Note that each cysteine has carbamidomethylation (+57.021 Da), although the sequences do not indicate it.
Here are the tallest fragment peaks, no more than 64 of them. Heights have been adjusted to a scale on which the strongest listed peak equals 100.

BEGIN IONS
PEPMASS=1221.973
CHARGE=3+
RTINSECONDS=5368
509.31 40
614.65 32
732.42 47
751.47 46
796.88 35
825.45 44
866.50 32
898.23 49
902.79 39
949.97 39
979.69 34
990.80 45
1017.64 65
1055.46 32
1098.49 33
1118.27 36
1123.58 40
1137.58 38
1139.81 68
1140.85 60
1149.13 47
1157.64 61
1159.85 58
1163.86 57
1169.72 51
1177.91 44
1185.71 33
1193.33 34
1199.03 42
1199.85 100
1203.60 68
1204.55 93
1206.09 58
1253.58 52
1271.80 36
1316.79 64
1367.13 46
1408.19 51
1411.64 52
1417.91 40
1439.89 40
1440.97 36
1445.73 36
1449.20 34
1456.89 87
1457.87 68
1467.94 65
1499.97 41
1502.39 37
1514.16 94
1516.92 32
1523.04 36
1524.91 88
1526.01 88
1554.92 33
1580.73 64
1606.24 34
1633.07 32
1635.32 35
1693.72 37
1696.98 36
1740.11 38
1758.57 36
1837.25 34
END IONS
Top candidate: MLFFVDTAN(+0.98)IDEIREANELGILAGVTTNPSLVAK with an M+1 precursor, less likely, 25%; MLFFVDTANIDEIREAN(+0.98)ELGILAGVTTN(+0.98)PSLVAK, less likely, 10%; MLFFVDTANIDEIREANELGILAGVTTN(+0.98)PSLVAK with an M+1 precursor, less likely, 5%
Precursor neutral mass: 3662.897 Da (M+1 peak)
Peak assignments, assuming the first:
| m/z | ion |
|---|---|
| 1157.64 | y12 |
| 1055.46 | b18++ |
| 1253.58 | b22++ |
| 1367.13 | b25++ |
| 1417.91 | b26++ |

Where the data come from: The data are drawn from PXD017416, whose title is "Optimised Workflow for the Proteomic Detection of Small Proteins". The sample originates from Bacillus subtilis subsp. subtilis str. 168. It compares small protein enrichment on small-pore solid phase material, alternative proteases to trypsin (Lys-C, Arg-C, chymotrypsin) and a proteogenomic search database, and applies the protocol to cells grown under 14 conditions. Recorded for this sample: strain: 168 trp+; material: cells (intracellular proteins); extract: Lys-C digest; method: LTQ Orbitrap Elite, CID. Enzyme used for proteolysis: trypsin. Spectra were acquired by CID fragmentation. Fragment m/z values are accurate only to about 0.5.